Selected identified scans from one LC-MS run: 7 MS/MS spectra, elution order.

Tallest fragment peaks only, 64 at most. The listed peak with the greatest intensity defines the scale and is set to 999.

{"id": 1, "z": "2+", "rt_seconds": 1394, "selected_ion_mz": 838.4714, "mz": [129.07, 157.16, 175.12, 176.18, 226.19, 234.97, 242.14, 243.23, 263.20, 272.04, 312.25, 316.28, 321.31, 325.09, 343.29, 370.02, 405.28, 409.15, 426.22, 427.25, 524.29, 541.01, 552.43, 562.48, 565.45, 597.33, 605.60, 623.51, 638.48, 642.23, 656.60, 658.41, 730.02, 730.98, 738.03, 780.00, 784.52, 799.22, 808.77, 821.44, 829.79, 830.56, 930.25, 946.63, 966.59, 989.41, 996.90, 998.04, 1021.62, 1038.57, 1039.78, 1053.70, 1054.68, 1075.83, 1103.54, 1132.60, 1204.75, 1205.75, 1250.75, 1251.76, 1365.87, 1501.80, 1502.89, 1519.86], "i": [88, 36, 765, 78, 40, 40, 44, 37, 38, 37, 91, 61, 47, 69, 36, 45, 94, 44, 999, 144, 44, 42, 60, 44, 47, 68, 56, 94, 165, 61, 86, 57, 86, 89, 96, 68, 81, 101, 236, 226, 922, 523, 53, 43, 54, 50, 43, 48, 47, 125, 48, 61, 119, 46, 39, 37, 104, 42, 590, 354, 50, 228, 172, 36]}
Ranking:
1) KNVLTNVLRPDNHR (0.90)
Formula: C71H122N26O21; Precursor mass error: +0.3 ppm; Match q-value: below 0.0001; Residues whose order the peaks leave open: K1-R9, P10-D11
Peaks accounted for: 157.16 is y1-H2O | 175.12 is y1 | 226.19 is b2-NH3 | 312.25 is y2 | 325.09 is b3-NH3 | 409.15 is y3-NH3 | 426.22 is y3 | 427.25 is y3 isotope | 524.29 is y4-NH3 | 638.48 is y5 | 829.79 is precursor-H2O++ | 1021.62 is b9-NH3 | 1038.57 is b9 | 1103.54 is y9-NH3 | 1250.75 is b11 | 1251.76 is b11 isotope | 1501.80 is b13 | 1502.89 is b13 isotope

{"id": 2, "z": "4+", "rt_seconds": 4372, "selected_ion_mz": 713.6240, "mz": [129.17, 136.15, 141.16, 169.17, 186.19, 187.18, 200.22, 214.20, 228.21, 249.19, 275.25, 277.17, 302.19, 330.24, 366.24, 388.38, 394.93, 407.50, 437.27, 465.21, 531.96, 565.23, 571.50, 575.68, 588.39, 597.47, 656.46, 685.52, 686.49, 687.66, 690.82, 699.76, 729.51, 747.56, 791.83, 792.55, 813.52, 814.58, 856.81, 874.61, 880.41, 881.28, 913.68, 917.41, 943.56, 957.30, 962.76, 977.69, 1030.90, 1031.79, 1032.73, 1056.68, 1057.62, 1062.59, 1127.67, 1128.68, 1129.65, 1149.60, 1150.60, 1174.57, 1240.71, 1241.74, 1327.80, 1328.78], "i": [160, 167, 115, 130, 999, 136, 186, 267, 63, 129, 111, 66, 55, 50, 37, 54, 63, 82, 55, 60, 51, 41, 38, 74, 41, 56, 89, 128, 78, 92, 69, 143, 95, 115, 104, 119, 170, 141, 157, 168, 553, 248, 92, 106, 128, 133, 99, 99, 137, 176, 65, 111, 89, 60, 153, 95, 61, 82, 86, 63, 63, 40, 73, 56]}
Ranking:
1) NVADDYIHTAACLHSLALEEPTVIKK (0.90)
Peaks accounted for: 129.17 is y1-H2O | 136.15 is immonium Y | 186.19 is a2 | 214.20 is b2 | 275.25 is y2 | 388.38 is y3 | 571.50 is y5-NH3 | 588.39 is y5 | 685.52 is y6 | 814.58 is y7 | 856.81 is y23+++ | 880.41 is y24+++ | 943.56 is y8 | 962.76 is y18++ | 1056.68 is y9 | 1057.62 is y9 isotope | 1127.67 is y10 | 1128.68 is y10 isotope | 1240.71 is y11 | 1241.74 is y11 isotope | 1327.80 is y12 | 1328.78 is y12 isotope

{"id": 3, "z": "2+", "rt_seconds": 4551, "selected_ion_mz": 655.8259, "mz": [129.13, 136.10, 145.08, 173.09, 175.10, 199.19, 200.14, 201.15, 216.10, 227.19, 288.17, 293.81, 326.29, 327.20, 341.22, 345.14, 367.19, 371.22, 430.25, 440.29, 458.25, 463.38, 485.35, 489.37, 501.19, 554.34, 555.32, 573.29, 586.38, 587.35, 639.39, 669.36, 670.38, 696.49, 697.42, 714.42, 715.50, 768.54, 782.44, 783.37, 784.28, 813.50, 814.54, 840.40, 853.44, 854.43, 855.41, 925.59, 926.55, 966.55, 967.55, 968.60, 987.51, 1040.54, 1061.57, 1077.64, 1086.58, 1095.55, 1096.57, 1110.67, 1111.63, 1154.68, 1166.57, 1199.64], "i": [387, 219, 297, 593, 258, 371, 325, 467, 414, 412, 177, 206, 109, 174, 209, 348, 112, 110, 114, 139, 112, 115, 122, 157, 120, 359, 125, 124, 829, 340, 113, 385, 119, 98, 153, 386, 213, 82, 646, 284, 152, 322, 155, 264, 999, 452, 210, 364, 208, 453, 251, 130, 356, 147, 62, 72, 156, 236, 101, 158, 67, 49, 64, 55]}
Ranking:
1) SGAELALDYLCR (0.90)
Peaks accounted for: 136.10 is immonium Y | 145.08 is b2 | 175.10 is y1 | 216.10 is b3 | 327.20 is b4-H2O | 345.14 is b4 | 430.25 is a5 | 440.29 is b5-H2O | 458.25 is b5 | 554.34 is y4 | 555.32 is y4 isotope | 669.36 is y5 | 670.38 is y5 isotope | 782.44 is y6 | 783.37 is y6 isotope | 853.44 is y7 | 854.43 is y7 isotope | 966.55 is y8 | 967.55 is y8 isotope | 1077.64 is y9-H2O | 1095.55 is y9 | 1096.57 is y9 isotope | 1166.57 is y10

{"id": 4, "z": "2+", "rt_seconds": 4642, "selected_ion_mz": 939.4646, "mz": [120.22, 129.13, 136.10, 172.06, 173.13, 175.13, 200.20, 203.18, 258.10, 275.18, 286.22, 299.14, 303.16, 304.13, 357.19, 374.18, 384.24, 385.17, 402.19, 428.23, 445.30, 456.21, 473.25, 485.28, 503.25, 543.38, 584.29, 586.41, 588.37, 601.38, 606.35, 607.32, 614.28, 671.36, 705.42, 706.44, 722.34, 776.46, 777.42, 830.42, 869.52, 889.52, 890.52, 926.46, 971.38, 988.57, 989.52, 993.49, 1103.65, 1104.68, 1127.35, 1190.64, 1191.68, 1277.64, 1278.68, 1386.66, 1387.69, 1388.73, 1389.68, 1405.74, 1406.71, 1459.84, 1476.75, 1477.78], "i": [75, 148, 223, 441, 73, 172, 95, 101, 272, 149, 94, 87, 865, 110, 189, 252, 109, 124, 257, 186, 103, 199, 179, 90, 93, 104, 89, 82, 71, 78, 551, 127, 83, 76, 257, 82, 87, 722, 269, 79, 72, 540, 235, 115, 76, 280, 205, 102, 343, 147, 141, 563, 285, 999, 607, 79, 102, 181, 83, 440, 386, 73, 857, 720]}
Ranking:
1) GNMVAQSSDVIAVCQSLR (0.90)
Peaks accounted for: 172.06 is b2 | 175.13 is y1 | 275.18 is a3 | 286.22 is b3-NH3 | 303.16 is b3 | 357.19 is y3-H2O | 374.18 is a4 | 384.24 is b4-H2O | 385.17 is b4-NH3 | 402.19 is b4 | 445.30 is a5 | 456.21 is b5-NH3 | 473.25 is b5 | 485.28 is y4-H2O | 503.25 is y4 | 543.38 is y10-H2O++ | 584.29 is b6-NH3 | 588.37 is y5-H2O | 601.38 is b6 | 606.35 is y5 | 607.32 is y5 isotope | 671.36 is b7-NH3 | 705.42 is y6 | 706.44 is y6 isotope | 776.46 is y7 | 777.42 is y7 isotope | 889.52 is y8 | 890.52 is y8 isotope | 971.38 is b10-H2O | 988.57 is y9 | 1103.65 is y10 | 1104.68 is y10 isotope | 1190.64 is y11 | 1191.68 is y11 isotope | 1277.64 is y12 | 1278.68 is y12 isotope | 1387.69 is y13-H2O | 1388.73 is y13-NH3 | 1389.68 is y13-NH3 isotope | 1405.74 is y13 | 1406.71 is y13 isotope | 1459.84 is y14-NH3 | 1476.75 is y14 | 1477.78 is y14 isotope

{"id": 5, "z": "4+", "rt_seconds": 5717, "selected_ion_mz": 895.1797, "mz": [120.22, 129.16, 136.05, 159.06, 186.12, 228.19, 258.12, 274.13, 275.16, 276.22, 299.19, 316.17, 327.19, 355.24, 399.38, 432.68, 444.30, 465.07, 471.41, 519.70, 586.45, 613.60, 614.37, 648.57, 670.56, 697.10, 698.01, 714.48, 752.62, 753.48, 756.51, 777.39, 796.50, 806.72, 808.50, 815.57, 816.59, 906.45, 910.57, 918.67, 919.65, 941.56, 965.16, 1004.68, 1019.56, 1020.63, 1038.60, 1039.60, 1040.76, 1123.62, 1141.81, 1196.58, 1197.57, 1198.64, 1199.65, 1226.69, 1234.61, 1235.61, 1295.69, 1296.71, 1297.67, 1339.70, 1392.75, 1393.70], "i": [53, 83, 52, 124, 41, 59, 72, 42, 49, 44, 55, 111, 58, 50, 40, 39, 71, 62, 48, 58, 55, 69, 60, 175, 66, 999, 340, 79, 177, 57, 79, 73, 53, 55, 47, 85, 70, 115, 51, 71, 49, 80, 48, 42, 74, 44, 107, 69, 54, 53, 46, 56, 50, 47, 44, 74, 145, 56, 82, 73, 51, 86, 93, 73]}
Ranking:
1) DGTAYYFHLQTFQGIWEQPPGCPLNTSHLTR (0.90)
Peaks accounted for: 120.22 is immonium F | 136.05 is immonium Y | 159.06 is immonium W | 258.12 is y2-H2O | 274.13 is b3 | 327.19 is b4-H2O | 471.41 is y8++ | 648.57 is y12++ | 697.10 is y13++ | 714.48 is y6 | 815.57 is b14++ | 918.67 is y16++ | 941.56 is y8 | 965.16 is b16++ | 1038.60 is y9 | 1039.60 is y9 isotope | 1123.62 is y10-H2O | 1196.58 is b10 | 1197.57 is b10 isotope | 1295.69 is y12 | 1296.71 is y12 isotope | 1392.75 is y13 | 1393.70 is y13 isotope

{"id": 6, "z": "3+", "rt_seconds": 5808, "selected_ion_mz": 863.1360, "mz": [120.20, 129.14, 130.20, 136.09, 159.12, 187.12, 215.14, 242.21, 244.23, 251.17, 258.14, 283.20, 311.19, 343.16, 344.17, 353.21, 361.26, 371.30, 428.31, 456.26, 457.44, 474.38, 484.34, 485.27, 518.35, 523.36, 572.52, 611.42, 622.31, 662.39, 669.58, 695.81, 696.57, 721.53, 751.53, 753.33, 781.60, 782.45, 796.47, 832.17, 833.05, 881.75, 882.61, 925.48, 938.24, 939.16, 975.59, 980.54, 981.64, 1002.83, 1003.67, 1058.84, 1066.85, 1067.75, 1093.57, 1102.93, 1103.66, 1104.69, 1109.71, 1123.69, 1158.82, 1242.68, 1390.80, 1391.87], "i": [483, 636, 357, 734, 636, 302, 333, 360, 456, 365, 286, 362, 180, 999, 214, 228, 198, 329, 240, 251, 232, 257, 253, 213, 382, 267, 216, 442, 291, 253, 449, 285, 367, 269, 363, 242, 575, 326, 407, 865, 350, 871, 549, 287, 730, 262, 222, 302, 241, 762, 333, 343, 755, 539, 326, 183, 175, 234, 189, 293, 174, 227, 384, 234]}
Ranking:
1) VDQIQEIVTGNPTVIKMVVSFNR (0.99)
Formula: C114H191N31O35S; Precursor mass error: +0.9 ppm; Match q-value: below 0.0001; Residues whose order the peaks leave open: V1-D2, P12-V14, K16-M17, S20-R23
Peaks accounted for: 120.20 is immonium F | 187.12 is a2 | 215.14 is b2 | 343.16 is b3 | 361.26 is y6++ | 428.31 is a4 | 456.26 is b4 | 523.36 is y4 | 622.31 is y5 | 695.81 is y12++ | 721.53 is y6 | 753.33 is y13++ | 781.60 is y14++ | 832.17 is y15++ | 881.75 is y16++ | 925.48 is b8 | 938.24 is y17++ | 980.54 is y8 | 981.64 is y8 isotope | 1002.83 is y18++ | 1066.85 is y19++ | 1093.57 is y9 | 1390.80 is y12 | 1391.87 is y12 isotope

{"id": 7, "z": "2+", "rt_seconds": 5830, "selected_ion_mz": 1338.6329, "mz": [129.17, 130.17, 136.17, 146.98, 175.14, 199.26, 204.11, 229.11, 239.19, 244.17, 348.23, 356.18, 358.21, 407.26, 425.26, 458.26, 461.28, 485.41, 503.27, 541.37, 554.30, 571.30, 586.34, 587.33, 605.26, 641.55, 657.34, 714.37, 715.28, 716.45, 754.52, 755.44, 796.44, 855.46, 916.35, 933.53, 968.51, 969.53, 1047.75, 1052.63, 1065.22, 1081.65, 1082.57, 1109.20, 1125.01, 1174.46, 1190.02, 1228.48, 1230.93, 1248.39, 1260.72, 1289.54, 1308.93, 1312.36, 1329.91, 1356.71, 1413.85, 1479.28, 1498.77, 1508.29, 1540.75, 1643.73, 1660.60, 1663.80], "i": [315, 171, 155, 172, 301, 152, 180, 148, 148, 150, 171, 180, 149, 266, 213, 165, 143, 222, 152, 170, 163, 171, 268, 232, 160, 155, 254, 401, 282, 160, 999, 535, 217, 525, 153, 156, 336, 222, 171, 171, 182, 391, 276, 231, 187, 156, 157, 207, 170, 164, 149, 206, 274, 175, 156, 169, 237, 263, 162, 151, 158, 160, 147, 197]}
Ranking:
1) FGSTQEYEACFGQFILTPHIMTR (0.90)
Peaks accounted for: 136.17 is immonium Y | 175.14 is y1 | 407.26 is y3 | 503.27 is b5-H2O or y4-NH3 | 657.34 is y5 | 754.52 is y6 | 755.44 is y6 isotope | 796.44 is b7-NH3 | 855.46 is y7 | 968.51 is y8 | 969.53 is y8 isotope | 1081.65 is y9 | 1082.57 is y9 isotope | 1329.91 is precursor-H2O++ | 1356.71 is y11 | 1413.85 is y12 | 1663.80 is y14

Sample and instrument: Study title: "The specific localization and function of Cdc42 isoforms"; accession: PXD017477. The sample was sourced from Homo sapiens. Sample conditions: strain: HEK; material: cell lysate; extract: GFP-Trap immunoprecipitation, on-bead trypsin/LysC digest; time: 2 days after transfection. Cleaved with trypsin. For these measurements the instrument was Orbitrap Fusion and fragmentation was done by HCD. MS2 resolution: low (0.5 m/z tolerance).